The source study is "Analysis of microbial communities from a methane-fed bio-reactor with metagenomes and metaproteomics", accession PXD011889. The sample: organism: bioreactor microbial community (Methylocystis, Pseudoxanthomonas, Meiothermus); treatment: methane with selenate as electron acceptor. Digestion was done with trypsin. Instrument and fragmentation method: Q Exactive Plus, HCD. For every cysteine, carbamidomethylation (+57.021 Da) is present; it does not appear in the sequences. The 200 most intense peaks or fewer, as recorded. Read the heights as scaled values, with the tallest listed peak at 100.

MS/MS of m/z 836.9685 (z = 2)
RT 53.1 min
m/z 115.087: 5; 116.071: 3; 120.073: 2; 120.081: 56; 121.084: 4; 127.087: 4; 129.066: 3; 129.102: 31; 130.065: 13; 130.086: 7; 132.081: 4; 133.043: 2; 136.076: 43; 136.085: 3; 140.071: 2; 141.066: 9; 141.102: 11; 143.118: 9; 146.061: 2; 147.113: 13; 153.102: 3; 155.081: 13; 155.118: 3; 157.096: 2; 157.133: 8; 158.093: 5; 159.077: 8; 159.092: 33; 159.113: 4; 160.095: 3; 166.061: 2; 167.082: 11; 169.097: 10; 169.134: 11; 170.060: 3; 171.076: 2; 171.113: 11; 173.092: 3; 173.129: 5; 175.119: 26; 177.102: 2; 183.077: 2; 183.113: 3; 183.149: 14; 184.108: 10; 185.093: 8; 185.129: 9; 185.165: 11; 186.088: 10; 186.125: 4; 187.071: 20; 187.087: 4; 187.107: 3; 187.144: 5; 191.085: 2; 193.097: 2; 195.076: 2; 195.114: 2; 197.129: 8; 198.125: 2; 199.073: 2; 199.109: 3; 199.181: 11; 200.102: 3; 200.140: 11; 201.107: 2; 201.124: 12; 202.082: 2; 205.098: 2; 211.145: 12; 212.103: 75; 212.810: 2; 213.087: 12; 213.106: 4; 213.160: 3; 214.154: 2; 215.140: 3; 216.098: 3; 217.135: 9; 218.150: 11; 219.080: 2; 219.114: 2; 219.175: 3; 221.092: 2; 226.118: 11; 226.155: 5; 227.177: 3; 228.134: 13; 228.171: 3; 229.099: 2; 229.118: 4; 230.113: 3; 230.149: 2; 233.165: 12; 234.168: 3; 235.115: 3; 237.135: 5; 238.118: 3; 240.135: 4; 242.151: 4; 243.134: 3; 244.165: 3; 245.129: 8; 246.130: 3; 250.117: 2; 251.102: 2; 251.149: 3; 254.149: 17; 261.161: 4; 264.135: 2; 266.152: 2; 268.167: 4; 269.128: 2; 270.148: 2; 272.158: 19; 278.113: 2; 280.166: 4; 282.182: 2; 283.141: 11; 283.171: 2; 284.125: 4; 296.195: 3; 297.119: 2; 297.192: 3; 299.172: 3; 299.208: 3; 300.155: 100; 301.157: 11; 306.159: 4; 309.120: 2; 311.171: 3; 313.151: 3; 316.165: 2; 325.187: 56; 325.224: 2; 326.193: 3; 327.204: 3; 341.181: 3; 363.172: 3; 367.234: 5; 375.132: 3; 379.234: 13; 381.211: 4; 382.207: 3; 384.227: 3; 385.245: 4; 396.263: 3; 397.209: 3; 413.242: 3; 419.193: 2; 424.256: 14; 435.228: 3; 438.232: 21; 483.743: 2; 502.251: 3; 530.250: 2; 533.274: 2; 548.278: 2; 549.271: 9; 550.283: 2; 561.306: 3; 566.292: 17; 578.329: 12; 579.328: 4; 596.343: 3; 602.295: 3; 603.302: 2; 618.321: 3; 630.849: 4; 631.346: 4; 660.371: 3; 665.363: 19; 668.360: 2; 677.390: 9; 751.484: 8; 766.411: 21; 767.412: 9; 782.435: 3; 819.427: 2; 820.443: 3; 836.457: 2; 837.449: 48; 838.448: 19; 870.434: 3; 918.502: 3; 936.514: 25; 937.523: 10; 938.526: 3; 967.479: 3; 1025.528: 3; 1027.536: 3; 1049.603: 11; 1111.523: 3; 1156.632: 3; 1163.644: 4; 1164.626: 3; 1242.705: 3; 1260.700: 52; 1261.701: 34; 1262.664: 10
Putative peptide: ADLIPNLVATVQGYAK
Estimated probability: 99%
PTMs: none | Chemical formula: C76H125N19O23 | Theoretical neutral mass: 1671.9196 Da | Precursor error: +1.7 ppm | Cleavages seen: 13 of 15 | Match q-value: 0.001 | Source protein: LemA family protein (LMG27198_11350, A0A9W6GSA1) | Neutral mass: 1671.922 Da
Matched peaks: 129.102: y1-18; 130.086: y1-17; 136.076: Y immonium; 147.113: y1; 159.077: a2; 187.071: b2; 200.140: y2-18; 201.124: y2-17; 218.150: y2; 272.158: a3; 300.155: b3; 301.157: b3 isotope; 325.187: internal-IPN; 326.193: internal-IPN isotope; 327.204: internal-NLV; 381.211: y3; 385.245: a4; 413.242: b4; 424.256: internal-PNLV; 438.232: y4; 549.271: y5-17; 566.292: y5; 596.343: internal-PNLVAT; 630.849: y12^2+; 631.346: y12^2+ isotope; 665.363: y6; 766.411: y7; 767.412: y7 isotope; 819.427: y8-18; 918.502: y9-18; 936.514: y9; 937.523: y9 isotope; 938.526: y9 2nd isotope; 1049.603: y10; 1163.644: y11; 1260.700: y12; 1261.701: y12 isotope